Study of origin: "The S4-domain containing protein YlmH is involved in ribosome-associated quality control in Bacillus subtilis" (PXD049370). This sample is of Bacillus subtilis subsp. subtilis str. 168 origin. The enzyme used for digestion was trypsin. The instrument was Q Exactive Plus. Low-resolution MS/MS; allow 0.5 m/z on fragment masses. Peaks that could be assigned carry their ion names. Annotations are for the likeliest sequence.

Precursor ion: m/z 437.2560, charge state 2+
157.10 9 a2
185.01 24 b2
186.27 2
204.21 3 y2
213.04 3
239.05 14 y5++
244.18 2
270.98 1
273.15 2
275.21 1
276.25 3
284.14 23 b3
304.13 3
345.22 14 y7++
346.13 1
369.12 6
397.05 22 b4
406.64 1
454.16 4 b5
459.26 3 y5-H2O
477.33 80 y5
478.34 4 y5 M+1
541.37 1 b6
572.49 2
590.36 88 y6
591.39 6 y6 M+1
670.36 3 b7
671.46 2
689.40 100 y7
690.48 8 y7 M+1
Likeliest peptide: ALVIGSEGK
Estimated probability: 0.99
Not ruled out: nothing close
Modified residues: none; Formula: C38H68N10O13; Bond coverage: 6 of 8; Measured neutral mass: 872.497 Da